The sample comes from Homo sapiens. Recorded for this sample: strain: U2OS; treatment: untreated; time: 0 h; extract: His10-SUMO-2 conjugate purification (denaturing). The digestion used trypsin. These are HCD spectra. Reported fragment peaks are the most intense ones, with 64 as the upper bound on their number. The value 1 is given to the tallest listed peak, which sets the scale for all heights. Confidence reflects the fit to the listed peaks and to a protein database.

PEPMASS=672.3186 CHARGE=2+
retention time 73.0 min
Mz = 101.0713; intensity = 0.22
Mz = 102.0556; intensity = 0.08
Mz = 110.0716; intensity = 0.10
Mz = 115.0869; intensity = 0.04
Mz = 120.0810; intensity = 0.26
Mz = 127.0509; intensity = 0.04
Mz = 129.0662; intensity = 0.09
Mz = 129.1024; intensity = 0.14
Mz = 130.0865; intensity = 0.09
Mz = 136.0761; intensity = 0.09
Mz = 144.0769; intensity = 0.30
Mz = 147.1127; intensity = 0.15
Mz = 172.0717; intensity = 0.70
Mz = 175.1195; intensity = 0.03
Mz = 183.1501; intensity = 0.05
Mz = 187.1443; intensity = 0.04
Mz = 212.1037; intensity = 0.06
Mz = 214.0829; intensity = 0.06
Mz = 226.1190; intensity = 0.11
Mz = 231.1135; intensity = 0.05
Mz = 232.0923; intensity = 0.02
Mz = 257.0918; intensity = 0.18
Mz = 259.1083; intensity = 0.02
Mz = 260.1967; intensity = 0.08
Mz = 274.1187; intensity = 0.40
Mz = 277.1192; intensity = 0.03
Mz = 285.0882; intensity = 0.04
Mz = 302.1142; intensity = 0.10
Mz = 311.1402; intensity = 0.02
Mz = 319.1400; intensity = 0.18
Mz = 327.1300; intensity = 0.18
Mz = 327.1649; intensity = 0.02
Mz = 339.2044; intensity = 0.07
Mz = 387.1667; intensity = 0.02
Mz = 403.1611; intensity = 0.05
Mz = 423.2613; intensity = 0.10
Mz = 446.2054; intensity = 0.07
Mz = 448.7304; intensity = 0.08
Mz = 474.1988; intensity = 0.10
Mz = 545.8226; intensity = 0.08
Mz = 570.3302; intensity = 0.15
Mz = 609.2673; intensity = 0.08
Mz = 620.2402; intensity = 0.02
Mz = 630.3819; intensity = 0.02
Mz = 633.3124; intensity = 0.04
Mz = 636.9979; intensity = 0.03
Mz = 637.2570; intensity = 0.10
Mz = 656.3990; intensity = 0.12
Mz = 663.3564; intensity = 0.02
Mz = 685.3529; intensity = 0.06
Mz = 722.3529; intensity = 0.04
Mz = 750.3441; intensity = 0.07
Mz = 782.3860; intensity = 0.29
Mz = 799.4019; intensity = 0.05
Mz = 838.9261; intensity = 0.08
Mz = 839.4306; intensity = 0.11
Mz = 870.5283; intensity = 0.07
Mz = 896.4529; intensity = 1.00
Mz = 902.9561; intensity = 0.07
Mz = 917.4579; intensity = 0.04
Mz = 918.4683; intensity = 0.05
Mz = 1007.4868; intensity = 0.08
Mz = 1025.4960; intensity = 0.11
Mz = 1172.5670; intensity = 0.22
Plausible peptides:
* (carb)-QFEPNDFYLK - very high
Modified residues: carbamylation on the N-terminus | Elemental formula: C63H86N14O19 | Error: +2.4 ppm | Intensity explained: 63% | Observed mass: 1342.623 Da
Peak identities:
mz,ion
147.1127,y1
260.1967,y2
423.2613,y3
570.3302,y4
685.3529,y5
799.4019,y6
896.4529,y7
448.7304,y7++
1025.4960,y8
1172.5670,y9
172.0717,b1
319.1400,b2
129.1024,y1-H2O
130.0865,y1-NH3
1007.4868,y8-H2O
302.1142,b2-NH3
144.0769,a1
212.1037,internal PN
259.1083,internal FE-H2O
277.1192,internal FE
311.1402,internal FY
327.1300,internal PND
474.1988,internal PNDF
750.3441,internal PNDFYL
101.0713,immonium Q
102.0556,immonium E
120.0810,immonium F
136.0761,immonium Y